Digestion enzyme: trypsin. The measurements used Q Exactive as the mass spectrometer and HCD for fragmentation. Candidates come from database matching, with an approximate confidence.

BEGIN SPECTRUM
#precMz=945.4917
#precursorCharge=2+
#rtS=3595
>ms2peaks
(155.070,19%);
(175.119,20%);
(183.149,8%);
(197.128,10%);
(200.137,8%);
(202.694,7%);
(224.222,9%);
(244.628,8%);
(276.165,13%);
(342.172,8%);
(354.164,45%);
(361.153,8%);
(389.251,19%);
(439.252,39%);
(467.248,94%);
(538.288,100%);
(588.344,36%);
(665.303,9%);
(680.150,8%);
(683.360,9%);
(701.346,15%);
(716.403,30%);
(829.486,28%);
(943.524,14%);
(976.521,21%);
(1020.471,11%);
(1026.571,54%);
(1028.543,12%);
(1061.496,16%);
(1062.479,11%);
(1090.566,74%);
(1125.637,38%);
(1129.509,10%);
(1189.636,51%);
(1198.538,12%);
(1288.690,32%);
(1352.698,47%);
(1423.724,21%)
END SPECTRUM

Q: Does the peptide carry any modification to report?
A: Yes. To be listed: cyclisation to pyroglutamate on the N-terminus and oxidation on M9.

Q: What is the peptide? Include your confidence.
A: [Gln->pyro-Glu]-QELLAYVNM[Oxidation]LQAQLTR (0.99)

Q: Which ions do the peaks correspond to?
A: 175.119 y1, 276.165 y2, 354.164 b3, 361.153 int VNM[Oxidation], 389.251 y3, 439.252 a4, 467.248 b4, 538.288 b5, 588.344 y5, 701.346 b6, 716.403 y6, 829.486 y7, 976.521 y8, 1026.571 y9-CH4SO, 1061.496 b9, 1090.566 y9, 1125.637 y10-CH4SO, 1189.636 y10, 1288.690 y11-CH4SO, 1352.698 y11, 1423.724 y12

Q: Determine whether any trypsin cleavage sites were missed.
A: There are none.